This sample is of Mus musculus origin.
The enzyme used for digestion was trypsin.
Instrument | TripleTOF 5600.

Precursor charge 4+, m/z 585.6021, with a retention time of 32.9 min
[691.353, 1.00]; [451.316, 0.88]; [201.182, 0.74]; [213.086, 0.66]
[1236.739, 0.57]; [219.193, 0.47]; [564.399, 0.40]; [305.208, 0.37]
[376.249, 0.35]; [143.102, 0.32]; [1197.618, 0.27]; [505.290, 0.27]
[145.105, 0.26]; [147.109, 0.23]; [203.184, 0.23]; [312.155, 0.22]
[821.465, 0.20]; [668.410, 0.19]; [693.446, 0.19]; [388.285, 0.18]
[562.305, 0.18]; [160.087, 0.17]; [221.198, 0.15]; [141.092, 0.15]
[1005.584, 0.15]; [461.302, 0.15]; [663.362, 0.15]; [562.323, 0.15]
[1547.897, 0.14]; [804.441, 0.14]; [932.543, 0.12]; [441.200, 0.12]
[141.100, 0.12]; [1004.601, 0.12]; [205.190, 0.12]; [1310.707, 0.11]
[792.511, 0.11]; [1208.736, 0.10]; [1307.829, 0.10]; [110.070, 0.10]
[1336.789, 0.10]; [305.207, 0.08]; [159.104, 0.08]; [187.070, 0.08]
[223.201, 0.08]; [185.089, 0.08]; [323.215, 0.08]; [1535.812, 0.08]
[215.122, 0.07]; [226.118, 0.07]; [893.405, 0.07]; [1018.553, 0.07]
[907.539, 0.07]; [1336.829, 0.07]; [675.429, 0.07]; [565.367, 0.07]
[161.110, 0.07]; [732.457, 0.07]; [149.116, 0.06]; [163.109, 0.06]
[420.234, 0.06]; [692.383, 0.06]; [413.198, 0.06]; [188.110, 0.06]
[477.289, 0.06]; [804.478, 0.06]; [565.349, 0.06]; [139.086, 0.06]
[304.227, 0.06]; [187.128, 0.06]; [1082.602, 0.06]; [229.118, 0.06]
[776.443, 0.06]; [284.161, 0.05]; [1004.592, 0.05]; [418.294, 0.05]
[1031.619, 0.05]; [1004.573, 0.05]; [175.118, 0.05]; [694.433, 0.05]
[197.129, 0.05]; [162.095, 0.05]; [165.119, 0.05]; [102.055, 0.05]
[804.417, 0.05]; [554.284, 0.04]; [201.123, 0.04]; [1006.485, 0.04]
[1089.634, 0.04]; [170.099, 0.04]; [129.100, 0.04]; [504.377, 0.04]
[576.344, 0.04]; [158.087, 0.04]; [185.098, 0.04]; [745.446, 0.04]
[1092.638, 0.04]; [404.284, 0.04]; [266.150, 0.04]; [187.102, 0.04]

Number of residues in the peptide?
The peptide has 13 residues.

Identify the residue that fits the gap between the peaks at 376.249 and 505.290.
The match is glutamate (E): gap 129.041, residue mass 129.043.

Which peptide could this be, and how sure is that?
(+304.21)-AEGEIK(+304.21)VPDVELK(+304.21), probability 99%

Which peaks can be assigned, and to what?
{"102.055": "immonium E", "312.155": "internal VPD", "376.249": "b1", "441.200": "internal PDVE", "451.316": "y1", "477.289": "a2", "505.290": "b2", "554.284": "internal PDVEL", "562.305": "b3", "564.399": "y2", "663.362": "a4", "668.410": "b7^2", "675.429": "y3-H2O", "691.353": "b4", "693.446": "y3", "732.457": "internal GEIK(+304.21)", "776.443": "a5", "792.511": "y4", "804.441": "b5", "907.539": "y5", "1004.592": "y6", "1208.736": "a6", "1236.739": "b6", "1547.897": "b9"}

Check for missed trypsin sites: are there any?
1 missed, following K6.

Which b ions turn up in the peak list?
b1, b2, b3, b4, b5, b6, b7 and b9.

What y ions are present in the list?
y1, y2, y3, y4, y5 and y6.